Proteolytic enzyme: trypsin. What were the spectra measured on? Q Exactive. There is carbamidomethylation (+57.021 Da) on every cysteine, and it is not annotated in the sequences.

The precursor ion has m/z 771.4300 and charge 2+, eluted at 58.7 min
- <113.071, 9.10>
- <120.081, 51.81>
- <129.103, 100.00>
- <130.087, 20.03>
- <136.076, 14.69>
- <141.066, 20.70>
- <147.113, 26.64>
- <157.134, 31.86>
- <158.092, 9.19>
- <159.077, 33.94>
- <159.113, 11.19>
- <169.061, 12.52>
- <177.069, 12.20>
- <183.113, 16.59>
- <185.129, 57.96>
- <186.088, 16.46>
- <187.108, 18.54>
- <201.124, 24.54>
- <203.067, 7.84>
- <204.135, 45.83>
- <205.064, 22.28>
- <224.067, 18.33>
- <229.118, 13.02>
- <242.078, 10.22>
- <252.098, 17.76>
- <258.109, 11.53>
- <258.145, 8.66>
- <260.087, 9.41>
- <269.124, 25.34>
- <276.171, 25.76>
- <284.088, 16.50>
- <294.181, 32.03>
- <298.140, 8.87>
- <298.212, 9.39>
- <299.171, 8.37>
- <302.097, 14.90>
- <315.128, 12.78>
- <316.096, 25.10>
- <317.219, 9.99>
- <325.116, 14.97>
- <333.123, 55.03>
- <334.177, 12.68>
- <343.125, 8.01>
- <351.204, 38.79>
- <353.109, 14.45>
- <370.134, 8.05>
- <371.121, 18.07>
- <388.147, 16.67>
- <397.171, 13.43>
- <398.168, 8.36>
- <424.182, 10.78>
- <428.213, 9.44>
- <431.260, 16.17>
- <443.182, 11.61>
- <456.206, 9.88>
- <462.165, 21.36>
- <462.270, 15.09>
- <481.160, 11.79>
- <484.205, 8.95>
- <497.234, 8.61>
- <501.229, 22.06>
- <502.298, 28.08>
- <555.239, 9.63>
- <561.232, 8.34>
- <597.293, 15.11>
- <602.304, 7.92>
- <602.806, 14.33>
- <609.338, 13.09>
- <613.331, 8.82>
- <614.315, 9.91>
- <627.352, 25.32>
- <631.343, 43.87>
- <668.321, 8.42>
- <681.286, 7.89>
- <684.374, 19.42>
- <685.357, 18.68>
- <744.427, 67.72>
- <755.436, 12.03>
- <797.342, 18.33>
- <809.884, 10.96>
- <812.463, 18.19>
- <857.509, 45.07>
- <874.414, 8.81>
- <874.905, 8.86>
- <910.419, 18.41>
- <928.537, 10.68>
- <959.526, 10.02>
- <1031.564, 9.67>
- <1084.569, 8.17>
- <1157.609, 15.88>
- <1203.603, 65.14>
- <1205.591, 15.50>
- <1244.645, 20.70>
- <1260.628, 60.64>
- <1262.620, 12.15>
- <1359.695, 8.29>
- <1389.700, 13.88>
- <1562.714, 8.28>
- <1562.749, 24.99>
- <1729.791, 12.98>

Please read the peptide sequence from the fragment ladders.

Precursor at m/z 771.4300 and 2+, hence neutral mass 1540.845 Da.

y ladder (C-terminus first), start = water + proton (19.018):
y1 147.113: +128.095 = K
y2 204.135: +57.022 = G
y3 317.219: +113.084 = L/I
y4 431.260: +114.041 = N
y5 502.298: +71.038 = A
y6 631.343: +129.045 = E
y7 744.427: +113.084 = L/I
y8 857.509: +113.082 = L/I
y9 928.537: +71.028 = A
y11 1157.609: +229.072 = possibly D + N
y12 1244.645: +87.036 = S
Step from the final y ion to the whole peptide (MH+): 297.21 = an unread stretch

b ladder (N-terminus first), start = proton (1.007):
b2 185.129: +184.122 = possibly A + L/I
b3 298.212: +113.083 = L/I
b ion 614.315: +316.103 = an unread stretch
b ion 685.357: +71.042 = A

Result: {184.122}LS{229.072}ALLEANLGK, incomplete where a mass is shown. Read L as L or I.

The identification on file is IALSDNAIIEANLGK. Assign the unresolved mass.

IA accounts for the 184.122 gap (calc. 184.121).
DN accounts for the 229.072 gap (calc. 229.070).
Total: 1540.846 Da calculated, 1540.845 Da from the precursor.

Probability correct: 0.99
Fragment assignments:
mz,ion
129.103,y1-H2O
130.087,y1-NH3
147.113,y1
157.134,a2
185.129,b2
187.108,y2-NH3
204.135,y2
298.212,b3
299.171,int NAI
315.128,int EAN
317.219,y3
388.147,int SDNA
428.213,int IEAN
431.260,y4
502.298,y5
597.293,b6-NH3
613.331,y6-H2O
614.315,b6
631.343,y6
668.321,b7-NH3
685.357,b7
744.427,y7
857.509,y8
928.537,y9
1157.609,y11
1244.645,y12